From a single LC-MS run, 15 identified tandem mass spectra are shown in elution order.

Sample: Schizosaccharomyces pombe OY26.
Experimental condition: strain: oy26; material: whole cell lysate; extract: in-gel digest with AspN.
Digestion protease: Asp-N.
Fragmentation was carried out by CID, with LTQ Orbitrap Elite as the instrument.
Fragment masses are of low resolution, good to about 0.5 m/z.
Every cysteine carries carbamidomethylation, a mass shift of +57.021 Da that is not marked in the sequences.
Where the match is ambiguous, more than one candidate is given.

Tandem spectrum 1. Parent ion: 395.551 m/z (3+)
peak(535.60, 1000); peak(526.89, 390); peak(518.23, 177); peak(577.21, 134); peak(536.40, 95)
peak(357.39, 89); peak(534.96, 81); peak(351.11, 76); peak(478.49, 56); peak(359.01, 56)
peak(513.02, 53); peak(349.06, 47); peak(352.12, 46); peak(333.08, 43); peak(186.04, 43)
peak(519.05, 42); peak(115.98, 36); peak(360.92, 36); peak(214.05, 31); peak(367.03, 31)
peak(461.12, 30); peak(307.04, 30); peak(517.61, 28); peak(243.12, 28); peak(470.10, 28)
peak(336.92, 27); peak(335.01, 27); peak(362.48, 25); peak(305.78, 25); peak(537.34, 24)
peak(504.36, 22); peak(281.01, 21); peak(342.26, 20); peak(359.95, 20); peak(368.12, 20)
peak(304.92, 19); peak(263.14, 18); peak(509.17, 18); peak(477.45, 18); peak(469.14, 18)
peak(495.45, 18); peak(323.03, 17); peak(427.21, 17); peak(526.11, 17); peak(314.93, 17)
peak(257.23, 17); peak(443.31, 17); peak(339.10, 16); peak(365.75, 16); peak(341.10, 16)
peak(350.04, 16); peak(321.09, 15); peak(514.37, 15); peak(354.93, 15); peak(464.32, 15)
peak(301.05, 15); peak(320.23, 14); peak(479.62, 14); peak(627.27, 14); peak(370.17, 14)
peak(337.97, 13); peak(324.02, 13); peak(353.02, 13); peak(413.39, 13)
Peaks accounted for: 115.98 -> y1+ +P, 336.92 -> y6++, 478.49 -> b9++, 357.39 -> y10+++ or b10+++, 534.96 -> y10++ or b10++
Candidate: DGRALNKSINP
Confidence: very likely
Mods: none
Matched intensity: 9%
Cleavages seen: 3 of 10
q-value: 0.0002
Organism: Schizosaccharomyces pombe
Measured neutral mass: 1183.631 Da

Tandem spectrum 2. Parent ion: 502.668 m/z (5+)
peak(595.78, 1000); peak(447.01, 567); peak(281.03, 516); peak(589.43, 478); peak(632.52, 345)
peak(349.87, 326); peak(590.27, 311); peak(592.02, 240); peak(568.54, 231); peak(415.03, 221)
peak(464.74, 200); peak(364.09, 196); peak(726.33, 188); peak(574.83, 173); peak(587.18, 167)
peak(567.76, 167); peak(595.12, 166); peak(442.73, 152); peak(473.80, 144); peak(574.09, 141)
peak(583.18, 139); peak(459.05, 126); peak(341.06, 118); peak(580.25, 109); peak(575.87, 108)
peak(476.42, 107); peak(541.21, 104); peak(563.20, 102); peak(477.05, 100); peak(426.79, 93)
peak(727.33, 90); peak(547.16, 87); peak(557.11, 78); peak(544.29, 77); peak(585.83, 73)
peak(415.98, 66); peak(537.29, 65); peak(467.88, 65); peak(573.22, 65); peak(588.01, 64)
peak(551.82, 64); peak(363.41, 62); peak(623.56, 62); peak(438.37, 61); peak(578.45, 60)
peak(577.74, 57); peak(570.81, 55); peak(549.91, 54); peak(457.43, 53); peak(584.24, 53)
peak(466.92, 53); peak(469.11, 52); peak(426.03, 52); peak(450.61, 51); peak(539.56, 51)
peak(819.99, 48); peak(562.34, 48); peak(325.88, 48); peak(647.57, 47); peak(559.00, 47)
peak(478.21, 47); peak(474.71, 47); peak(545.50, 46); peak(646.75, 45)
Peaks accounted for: 563.20 -> y15+++, 595.78 -> y16+++ +P, 589.43 -> b5+, 726.33 -> b6+ +H, 364.09 -> b6++, 727.33 -> b6+ isotope
Candidate: DRAVFHPALRNVSEKPM[Oxidation]KVNGQ
Confidence: near certain
Mods: oxidation on M17
Matched intensity: 23%
Cleavages seen: 3 of 21
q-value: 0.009
Organism: Schizosaccharomyces pombe
Measured neutral mass: 2508.304 Da

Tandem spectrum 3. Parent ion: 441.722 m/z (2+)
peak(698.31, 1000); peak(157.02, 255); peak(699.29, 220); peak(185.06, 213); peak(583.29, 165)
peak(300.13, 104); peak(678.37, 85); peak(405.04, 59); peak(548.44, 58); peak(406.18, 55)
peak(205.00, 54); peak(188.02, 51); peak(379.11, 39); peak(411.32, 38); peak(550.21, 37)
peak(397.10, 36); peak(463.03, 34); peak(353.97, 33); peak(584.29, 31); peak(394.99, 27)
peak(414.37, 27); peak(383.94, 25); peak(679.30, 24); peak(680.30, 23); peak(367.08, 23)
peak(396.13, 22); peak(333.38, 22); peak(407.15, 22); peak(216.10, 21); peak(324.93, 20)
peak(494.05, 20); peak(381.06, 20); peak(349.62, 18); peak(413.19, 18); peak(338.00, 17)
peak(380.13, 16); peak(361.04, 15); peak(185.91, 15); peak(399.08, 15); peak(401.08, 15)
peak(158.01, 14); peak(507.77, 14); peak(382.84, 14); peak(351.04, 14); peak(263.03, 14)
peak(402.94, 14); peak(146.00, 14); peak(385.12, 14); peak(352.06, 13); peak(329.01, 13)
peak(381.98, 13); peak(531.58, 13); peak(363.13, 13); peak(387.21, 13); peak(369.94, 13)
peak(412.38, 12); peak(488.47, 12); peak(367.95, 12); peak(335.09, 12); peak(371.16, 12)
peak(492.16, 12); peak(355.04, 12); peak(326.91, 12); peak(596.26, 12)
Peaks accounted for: 205.00 -> y1+ +W, 583.29 -> y4+ +YSK, 698.31 -> y5+ +D, 185.06 -> b2+ +AI, 300.13 -> b3+ +D, 550.21 -> b5+ +YS, 678.37 -> b6+ +K, 188.02 -> y1-NH3+, 157.02 -> a2+, 584.29 -> y4+ isotope, 679.30 -> b6+ isotope, 699.29 -> y5+ isotope
Candidate: AIDYSKW
Confidence: near certain
Mods: none
Matched intensity: 68%
Cleavages seen: 4 of 6
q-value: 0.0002
Organism: Schizosaccharomyces pombe
Measured neutral mass: 881.429 Da

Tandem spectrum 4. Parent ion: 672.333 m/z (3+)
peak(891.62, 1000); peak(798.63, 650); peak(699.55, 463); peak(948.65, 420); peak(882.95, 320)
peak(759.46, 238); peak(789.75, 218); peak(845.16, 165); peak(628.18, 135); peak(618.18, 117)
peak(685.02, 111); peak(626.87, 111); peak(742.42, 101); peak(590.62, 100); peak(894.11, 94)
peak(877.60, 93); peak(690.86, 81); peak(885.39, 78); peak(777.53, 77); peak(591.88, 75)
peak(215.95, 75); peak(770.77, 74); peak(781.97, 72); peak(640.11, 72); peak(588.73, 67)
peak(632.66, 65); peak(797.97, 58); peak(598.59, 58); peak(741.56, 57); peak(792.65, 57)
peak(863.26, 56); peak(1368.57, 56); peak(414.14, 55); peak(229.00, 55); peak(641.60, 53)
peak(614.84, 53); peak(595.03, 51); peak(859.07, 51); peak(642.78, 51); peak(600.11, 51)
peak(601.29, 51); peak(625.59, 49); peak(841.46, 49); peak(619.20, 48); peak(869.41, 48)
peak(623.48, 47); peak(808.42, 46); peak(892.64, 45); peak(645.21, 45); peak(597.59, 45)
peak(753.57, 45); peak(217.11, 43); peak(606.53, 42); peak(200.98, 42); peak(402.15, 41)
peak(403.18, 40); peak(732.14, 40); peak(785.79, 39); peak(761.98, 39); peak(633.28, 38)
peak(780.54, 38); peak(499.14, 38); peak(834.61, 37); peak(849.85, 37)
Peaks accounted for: 618.18 -> y5+, 894.11 -> y16++, 229.00 -> b2+ +DL, 414.14 -> b4+ +AN, 699.55 -> b13++, 798.63 -> b15++ +PT, 891.62 -> b16++ +W, 948.65 -> b17++ +N, 402.15 -> y3-H2O+, 628.18 -> y17-H2O+++, 626.87 -> b17-H2O+++, 789.75 -> b15-H2O++ or b15-NH3++, 619.20 -> y5+ isotope
Candidate: DLANPKTGIDRDTPTWNT
Confidence: very likely
Mods: none
Matched intensity: 50%
Cleavages seen: 6 of 17
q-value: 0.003
Organism: Schizosaccharomyces pombe
Measured neutral mass: 2013.977 Da

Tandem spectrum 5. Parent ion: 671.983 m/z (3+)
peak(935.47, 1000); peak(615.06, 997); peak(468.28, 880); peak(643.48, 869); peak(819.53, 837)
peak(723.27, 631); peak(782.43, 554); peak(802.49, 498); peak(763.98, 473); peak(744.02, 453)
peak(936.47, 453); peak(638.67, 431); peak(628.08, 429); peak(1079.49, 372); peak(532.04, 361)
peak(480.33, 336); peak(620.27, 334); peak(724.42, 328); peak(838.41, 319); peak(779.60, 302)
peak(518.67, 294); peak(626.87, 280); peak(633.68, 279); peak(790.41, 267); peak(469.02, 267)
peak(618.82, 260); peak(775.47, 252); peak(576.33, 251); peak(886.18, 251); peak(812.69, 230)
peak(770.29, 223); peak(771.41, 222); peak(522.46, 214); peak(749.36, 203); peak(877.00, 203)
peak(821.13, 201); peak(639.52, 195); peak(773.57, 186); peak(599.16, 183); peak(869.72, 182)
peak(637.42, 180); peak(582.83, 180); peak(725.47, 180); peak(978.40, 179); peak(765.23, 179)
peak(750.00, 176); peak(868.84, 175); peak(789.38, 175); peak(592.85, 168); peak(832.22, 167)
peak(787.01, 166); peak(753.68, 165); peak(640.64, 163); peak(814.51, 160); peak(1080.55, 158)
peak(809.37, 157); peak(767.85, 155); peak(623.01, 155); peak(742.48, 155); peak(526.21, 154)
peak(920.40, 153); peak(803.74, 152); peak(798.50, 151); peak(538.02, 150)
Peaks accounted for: 480.33 -> y4+, 723.27 -> y6+ +GW, 838.41 -> y7+ +D, 935.47 -> y8+ +P, 468.28 -> y8++, 518.67 -> y9++ +T, 886.18 -> y15++, 978.40 -> b8+, 1079.49 -> b9+ +T, 767.85 -> b13++, 724.42 -> y6+ isotope, 936.47 -> y8+ isotope, 1080.55 -> b9+ isotope
Candidate: DKENKESFTPDGWFRTG
Confidence: near certain
Mods: none
Matched intensity: 28%
Cleavages seen: 6 of 16
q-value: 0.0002
Organism: Schizosaccharomyces pombe
Measured neutral mass: 2012.927 Da

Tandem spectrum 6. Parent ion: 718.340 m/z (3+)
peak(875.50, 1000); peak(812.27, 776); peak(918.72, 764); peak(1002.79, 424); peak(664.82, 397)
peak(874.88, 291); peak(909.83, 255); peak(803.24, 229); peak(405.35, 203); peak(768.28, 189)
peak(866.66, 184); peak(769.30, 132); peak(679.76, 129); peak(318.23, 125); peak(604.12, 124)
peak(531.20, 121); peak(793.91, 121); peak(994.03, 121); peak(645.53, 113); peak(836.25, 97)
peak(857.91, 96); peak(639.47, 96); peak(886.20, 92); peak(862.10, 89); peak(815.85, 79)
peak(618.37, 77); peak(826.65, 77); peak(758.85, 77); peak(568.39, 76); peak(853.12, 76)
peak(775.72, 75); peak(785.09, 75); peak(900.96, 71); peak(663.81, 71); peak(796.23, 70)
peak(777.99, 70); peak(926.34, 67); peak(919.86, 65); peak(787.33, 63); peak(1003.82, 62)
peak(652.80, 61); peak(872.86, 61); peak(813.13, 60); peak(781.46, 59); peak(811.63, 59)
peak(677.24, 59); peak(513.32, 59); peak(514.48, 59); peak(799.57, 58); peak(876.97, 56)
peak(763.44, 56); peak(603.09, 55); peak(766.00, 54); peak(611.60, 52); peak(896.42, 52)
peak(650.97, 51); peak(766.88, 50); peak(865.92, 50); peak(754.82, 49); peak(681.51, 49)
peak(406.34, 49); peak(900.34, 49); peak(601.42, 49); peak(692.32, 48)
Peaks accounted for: 318.23 -> y3+ +PAM, 405.35 -> y4+ +S, 568.39 -> y5+ +Y, 768.28 -> y15++, 812.27 -> y16++ +S, 531.20 -> b5+, 618.37 -> b6+ +S, 874.88 -> b17++, 918.72 -> b18++ +S, 1002.79 -> b20++ +PA, 513.32 -> b5-H2O+, 406.34 -> y4+ isotope
Candidate: DSTQVSPSGPISAKETYSPAM
Confidence: very likely
Mods: none
Matched intensity: 37%
Cleavages seen: 6 of 20
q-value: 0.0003
Organism: Schizosaccharomyces pombe
Measured neutral mass: 2151.998 Da

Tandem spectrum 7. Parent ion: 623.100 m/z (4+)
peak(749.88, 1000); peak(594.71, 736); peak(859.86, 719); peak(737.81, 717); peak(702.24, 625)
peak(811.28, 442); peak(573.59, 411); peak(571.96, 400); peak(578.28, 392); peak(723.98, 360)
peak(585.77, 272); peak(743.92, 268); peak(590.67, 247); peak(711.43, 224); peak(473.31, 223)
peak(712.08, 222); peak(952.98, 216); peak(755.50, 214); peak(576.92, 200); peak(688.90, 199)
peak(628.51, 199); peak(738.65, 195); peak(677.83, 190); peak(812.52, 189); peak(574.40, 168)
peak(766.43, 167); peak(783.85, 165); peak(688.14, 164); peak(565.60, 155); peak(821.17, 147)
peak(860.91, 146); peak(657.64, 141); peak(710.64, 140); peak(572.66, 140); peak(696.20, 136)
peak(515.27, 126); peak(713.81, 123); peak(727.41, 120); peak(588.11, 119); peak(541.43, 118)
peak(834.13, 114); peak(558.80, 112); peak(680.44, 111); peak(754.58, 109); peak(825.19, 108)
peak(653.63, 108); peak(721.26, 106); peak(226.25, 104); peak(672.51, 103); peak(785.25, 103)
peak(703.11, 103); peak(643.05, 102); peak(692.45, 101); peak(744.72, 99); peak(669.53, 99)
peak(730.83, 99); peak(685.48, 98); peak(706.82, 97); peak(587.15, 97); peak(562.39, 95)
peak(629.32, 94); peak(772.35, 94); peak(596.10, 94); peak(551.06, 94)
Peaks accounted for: 628.51 -> y11++, 702.24 -> y12++ +F, 737.81 -> y13++ +A, 811.28 -> y14++ +F, 859.86 -> y15++ +P, 573.59 -> y15+++, 772.35 -> b7+, 730.83 -> b13++
Candidate: DKNTKGKPFAFILGRGEVIRGW
Confidence: near certain
Mods: none
Matched intensity: 24%
Cleavages seen: 6 of 21
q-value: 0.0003
Organism: Schizosaccharomyces pombe
Measured neutral mass: 2488.371 Da

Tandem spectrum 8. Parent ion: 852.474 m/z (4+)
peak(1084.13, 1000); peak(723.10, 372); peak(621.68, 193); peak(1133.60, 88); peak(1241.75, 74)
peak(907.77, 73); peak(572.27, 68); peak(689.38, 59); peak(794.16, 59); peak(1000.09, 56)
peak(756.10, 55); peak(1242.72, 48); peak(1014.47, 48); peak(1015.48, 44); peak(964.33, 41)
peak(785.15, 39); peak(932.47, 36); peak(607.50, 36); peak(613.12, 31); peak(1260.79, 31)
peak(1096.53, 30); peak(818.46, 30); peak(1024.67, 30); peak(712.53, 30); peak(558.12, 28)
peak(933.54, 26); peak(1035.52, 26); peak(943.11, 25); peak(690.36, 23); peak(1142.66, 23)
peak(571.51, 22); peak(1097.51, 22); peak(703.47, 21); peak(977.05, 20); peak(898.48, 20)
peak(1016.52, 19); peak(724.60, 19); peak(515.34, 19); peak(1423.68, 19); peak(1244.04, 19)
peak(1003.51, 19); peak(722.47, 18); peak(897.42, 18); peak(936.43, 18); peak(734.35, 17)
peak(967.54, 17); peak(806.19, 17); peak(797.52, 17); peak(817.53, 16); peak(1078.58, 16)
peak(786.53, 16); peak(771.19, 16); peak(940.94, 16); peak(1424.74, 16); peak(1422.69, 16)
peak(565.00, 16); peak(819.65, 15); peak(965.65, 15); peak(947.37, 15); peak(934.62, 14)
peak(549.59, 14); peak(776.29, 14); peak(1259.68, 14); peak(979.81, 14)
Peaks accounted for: 703.47 -> y6+, 907.77 -> y16++, 964.33 -> y17++ +L, 723.10 -> y20+++ +PAA, 1133.60 -> y21++ +V, 818.46 -> b7+, 932.47 -> b8+ +N, 1142.66 -> b10+ +PL, 1241.75 -> b11+ +V, 621.68 -> b11++, 819.65 -> b7+ isotope, 1242.72 -> b11+ isotope
Candidate: DNRVLGYNPLVPAALVQQEIPVSETSRKVIT
Confidence: very likely
Mods: none
Matched intensity: 31%
Cleavages seen: 7 of 30
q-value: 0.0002
Organism: Schizosaccharomyces pombe
Measured neutral mass: 3405.867 Da

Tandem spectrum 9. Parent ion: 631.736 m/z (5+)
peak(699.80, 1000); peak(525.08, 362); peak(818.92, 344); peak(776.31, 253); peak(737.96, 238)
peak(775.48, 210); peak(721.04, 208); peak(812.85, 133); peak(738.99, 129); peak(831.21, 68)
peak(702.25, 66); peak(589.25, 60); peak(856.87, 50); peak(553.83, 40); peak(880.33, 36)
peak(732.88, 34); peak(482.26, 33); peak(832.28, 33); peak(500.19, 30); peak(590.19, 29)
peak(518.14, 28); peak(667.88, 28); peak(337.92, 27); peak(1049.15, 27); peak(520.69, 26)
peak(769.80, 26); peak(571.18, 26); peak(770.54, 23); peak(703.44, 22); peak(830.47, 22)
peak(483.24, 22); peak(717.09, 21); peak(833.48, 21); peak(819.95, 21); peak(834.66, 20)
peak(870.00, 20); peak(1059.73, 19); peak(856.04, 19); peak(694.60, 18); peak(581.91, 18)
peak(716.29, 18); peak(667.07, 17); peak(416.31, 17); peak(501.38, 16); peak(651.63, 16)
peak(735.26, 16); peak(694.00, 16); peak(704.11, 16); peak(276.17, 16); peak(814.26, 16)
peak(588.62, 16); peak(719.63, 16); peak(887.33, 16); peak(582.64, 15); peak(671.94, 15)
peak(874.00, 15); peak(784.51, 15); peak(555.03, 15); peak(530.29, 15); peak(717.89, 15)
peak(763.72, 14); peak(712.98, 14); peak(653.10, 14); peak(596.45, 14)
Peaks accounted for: 525.08 -> y9++, 699.80 -> y18+++, 737.96 -> y19+++ +D, 775.48 -> y20+++ +L, 818.92 -> y21+++ +E, 518.14 -> b4+, 589.25 -> b5+ +A, 702.25 -> b6+ +I, 831.21 -> b7+ +E, 500.19 -> b4-H2O+, 571.18 -> b5-H2O+, 812.85 -> y21-NH3+++ or y21-H2O+++, 590.19 -> b5+ isotope, 703.44 -> b6+ isotope, 832.28 -> b7+ isotope
Candidate: DCNKAIELDPNFAKAYVRKAQALFMLK
Confidence: near certain
Mods: only the fixed ones
Matched intensity: 63%
Cleavages seen: 7 of 26
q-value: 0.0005
Organism: Schizosaccharomyces pombe
Measured neutral mass: 3153.644 Da

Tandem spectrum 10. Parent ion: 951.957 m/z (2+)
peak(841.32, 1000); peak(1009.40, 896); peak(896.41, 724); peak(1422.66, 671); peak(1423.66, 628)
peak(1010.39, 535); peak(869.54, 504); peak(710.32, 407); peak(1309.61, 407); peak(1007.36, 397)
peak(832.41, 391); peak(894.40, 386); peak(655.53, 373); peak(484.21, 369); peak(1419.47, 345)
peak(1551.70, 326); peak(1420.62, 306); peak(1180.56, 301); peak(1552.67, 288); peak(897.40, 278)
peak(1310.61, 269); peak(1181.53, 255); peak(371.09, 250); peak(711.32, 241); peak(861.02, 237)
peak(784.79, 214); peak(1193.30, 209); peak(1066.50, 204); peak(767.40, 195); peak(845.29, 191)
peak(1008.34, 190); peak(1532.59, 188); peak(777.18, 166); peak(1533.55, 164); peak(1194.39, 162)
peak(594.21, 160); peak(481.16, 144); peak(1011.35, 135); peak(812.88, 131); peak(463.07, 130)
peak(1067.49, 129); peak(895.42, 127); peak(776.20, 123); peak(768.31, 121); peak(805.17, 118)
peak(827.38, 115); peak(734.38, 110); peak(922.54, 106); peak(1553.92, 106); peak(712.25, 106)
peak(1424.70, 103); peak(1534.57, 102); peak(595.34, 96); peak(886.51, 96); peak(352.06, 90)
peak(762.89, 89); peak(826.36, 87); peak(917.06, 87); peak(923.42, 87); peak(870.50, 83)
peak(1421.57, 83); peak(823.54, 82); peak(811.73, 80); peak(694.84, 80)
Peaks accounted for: 352.06 -> y3+ +EGF, 481.16 -> y4+ +E, 594.21 -> y5+ +I, 894.40 -> y8+ +GNE, 1007.36 -> y9+ +L, 1419.47 -> y13+, 1532.59 -> y14+ +L, 371.09 -> b3+ +DVR, 484.21 -> b4+ +L, 710.32 -> b6+ +PE, 767.40 -> b7+ +G, 896.41 -> b8+ +E, 1009.40 -> b9+ +L, 1066.50 -> b10+ +G, 1180.56 -> b11+ +N, 1309.61 -> b12+ +E, 655.53 -> b12++, 1422.66 -> b13+ +I, 1551.70 -> b14+ +E, 869.54 -> b16++ +EG, 463.07 -> y4-H2O+, 711.32 -> b6+ isotope, 768.31 -> b7+ isotope, 895.42 -> y8+ isotope, 897.40 -> b8+ isotope, 1008.34 -> y9+ isotope, 1010.39 -> b9+ isotope, 1067.49 -> b10+ isotope, 1181.53 -> b11+ isotope, 1310.61 -> b12+ isotope, 1420.62 -> y13+ isotope, 1423.66 -> b13+ isotope, 1533.55 -> y14+ isotope, 1552.67 -> b14+ isotope
Candidate: DVRLPEGELGNEIEEGF
Confidence: near certain
Mods: none
Matched intensity: 70%
Cleavages seen: 12 of 16
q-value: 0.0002
Measured neutral mass: 1901.899 Da

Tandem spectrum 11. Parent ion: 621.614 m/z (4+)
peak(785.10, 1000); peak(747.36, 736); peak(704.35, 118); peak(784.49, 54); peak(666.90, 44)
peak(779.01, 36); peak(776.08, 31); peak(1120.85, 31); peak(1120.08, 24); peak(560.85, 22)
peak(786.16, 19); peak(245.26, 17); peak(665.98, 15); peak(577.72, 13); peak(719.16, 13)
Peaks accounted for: 704.35 -> b18+++, 785.10 -> b20+++ +EL, 747.36 -> y19+++ or b19+++
Candidate: DEAKQFVVTRLLQRNVVIELL
Confidence: very likely
Mods: none
Matched intensity: 85%
Cleavages seen: 2 of 20
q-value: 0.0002
Organism: Schizosaccharomyces pombe
Measured neutral mass: 2482.427 Da

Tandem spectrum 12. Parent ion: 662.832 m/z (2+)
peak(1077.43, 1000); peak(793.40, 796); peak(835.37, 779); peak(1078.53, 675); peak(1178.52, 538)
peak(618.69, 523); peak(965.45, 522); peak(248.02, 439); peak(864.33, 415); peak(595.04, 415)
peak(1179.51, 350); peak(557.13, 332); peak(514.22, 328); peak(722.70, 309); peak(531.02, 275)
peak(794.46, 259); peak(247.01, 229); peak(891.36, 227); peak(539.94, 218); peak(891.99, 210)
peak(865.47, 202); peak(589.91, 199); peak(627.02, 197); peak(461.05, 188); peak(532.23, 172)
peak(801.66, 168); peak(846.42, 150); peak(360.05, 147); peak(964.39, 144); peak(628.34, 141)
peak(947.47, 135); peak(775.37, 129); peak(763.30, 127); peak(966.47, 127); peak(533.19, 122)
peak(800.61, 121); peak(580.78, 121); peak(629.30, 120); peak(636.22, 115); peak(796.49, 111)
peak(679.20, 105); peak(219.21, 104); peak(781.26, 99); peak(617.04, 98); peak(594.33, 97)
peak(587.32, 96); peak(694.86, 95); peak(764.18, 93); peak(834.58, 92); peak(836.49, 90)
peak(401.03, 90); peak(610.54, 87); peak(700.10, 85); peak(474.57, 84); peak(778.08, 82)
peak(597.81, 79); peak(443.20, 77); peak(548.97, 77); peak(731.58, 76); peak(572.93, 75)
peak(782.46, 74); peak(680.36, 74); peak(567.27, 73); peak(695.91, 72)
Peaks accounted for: 248.02 -> y2+ +TQ, 793.40 -> y6+, 864.33 -> y7+ +A, 965.45 -> y8+ +T, 1078.53 -> y9+ +L, 539.94 -> y9++, 247.01 -> b2+ +DM, 360.05 -> b3+ +L, 461.05 -> b4+ +T, 679.20 -> b6+ +AF, 835.37 -> b7+ +R, 964.39 -> b8+ +E, 1077.43 -> b9+ +L, 1178.52 -> b10+ +T, 589.91 -> b10++, 775.37 -> y6-H2O+, 846.42 -> y7-H2O+, 443.20 -> b4-H2O+, 514.22 -> b5-H2O+, 947.47 -> y8-H2O+ or b8-NH3+, 794.46 -> y6+ isotope, 836.49 -> b7+ isotope, 865.47 -> y7+ isotope, 966.47 -> y8+ isotope, 1179.51 -> b10+ isotope
Candidate: DMLTAFRELTQ
Confidence: near certain
Mods: none
Matched intensity: 60%
Cleavages seen: 9 of 10
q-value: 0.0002
Organism: Schizosaccharomyces pombe
Measured neutral mass: 1323.649 Da

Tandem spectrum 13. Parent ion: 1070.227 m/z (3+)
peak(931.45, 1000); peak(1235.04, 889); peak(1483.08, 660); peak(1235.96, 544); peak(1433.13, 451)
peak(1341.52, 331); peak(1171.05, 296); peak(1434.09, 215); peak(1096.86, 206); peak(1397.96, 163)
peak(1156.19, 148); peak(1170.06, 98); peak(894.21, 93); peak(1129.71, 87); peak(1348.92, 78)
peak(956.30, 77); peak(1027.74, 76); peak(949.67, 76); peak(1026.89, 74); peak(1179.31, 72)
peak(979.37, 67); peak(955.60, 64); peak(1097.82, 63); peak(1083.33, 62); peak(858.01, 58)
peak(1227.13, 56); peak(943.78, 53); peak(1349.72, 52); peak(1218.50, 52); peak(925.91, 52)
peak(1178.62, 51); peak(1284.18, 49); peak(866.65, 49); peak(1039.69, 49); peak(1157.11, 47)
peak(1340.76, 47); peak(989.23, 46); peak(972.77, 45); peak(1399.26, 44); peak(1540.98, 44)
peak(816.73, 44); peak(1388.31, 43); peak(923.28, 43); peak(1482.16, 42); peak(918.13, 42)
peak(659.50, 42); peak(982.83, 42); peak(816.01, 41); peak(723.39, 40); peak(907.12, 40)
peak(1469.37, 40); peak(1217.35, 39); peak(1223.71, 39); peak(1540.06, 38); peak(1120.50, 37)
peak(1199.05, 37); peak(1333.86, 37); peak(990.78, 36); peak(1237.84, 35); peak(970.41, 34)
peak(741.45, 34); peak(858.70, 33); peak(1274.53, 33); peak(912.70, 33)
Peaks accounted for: 741.45 -> y7+, 816.01 -> b14++, 866.65 -> b15++ +T, 931.45 -> b16++ +E, 1096.86 -> b19++ +PYA, 1170.06 -> b20++ +F, 1235.04 -> b21++ +E, 1340.76 -> b23++ +PD, 894.21 -> b23+++, 1433.13 -> b25++ +LA
Candidate: [Acetyl]-SSAKRRLYSLIQNATEPYAFEPDLAVNL
Confidence: very likely
Mods: acetylation on the N-terminus
Matched intensity: 38%
Cleavages seen: 8 of 27
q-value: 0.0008
Organism: Schizosaccharomyces pombe
Measured neutral mass: 3207.659 Da

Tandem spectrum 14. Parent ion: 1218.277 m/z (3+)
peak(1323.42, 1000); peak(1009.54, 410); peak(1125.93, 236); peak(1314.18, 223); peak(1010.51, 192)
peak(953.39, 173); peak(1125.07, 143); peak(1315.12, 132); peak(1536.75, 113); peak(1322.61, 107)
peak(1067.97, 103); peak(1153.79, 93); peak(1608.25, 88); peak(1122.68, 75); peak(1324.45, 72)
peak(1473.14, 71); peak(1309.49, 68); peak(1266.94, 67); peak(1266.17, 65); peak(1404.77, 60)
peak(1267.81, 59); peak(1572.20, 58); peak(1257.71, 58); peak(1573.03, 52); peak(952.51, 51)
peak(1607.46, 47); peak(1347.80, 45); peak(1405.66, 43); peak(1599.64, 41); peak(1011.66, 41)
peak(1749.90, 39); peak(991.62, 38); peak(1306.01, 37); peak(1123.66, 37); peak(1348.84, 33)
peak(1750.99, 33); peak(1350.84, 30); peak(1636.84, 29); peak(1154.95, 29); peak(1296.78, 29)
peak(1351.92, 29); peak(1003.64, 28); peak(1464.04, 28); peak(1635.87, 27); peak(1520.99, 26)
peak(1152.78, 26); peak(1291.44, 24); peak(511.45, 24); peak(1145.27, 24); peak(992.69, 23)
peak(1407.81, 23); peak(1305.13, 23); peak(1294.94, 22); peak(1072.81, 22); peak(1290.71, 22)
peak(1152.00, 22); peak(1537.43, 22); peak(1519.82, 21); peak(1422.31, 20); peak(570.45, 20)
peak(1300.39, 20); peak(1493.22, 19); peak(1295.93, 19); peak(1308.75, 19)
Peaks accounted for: 511.45 -> y6+, 1009.54 -> y12+, 1122.68 -> y13+ +L, 1347.80 -> y15+ +PQ, 1404.77 -> y16+ +G, 1519.82 -> y17+ +D, 1749.90 -> y19+ +TE, 953.39 -> y20++ +R, 1350.84 -> b11+, 1407.81 -> b12+ +G, 1067.97 -> b18++, 1125.07 -> b19++ +D, 1153.79 -> b20++ +G, 1266.17 -> b22++ +PQ, 1322.61 -> b23++ +L, 1536.75 -> b28++, 1607.46 -> b30++ +AA, 1635.87 -> b31++ +G, 1010.51 -> y12+ isotope, 1348.84 -> y15+ isotope, 1351.92 -> b11+ isotope, 1405.66 -> y16+ isotope, 1750.99 -> y19+ isotope
Candidate: DAQELLEKFYIGNLLRTEDGPQLPTTGAAAGGSGY
Confidence: very likely
Mods: none
Matched intensity: 40%
Cleavages seen: 13 of 34
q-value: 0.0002
Organism: Schizosaccharomyces pombe
Measured neutral mass: 3651.809 Da

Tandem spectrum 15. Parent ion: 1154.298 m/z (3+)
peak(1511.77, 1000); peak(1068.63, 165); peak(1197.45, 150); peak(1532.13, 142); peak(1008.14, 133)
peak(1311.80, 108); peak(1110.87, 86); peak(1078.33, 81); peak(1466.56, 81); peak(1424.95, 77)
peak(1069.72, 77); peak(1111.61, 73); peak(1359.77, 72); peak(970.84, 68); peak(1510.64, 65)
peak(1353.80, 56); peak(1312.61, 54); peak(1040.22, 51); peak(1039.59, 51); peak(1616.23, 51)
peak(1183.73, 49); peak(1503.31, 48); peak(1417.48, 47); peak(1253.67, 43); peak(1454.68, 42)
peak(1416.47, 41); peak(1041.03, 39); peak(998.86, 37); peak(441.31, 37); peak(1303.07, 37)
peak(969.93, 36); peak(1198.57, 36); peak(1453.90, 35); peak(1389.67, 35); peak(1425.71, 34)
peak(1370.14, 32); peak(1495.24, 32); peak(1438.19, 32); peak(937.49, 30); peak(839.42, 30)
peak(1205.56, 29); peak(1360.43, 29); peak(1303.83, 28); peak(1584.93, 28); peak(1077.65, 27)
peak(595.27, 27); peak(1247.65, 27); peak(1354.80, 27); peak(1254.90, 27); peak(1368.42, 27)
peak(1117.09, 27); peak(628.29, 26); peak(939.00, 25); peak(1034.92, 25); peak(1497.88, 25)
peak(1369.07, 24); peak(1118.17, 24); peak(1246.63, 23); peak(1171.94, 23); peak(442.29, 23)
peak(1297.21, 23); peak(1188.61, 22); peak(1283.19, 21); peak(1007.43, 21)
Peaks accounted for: 441.31 -> y4+, 1068.63 -> y9+, 1183.73 -> y10+ +D, 1353.80 -> y12+ +GL, 1584.93 -> y14+ +CA, 1311.80 -> y24++, 1368.42 -> y25++ +I, 839.42 -> b9+, 1197.45 -> b24++, 595.27 -> b7-H2O+, 1110.87 -> b32+++ or y20-NH3++, 1069.72 -> y9+ isotope, 1354.80 -> y12+ isotope
Candidate: DQGVGGVLISVAKGHLMTLCAGLDPNRFLPIVL
Confidence: very likely
Mods: only the fixed ones
Matched intensity: 22%
Cleavages seen: 7 of 32
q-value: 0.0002
Organism: Schizosaccharomyces pombe
Measured neutral mass: 3459.872 Da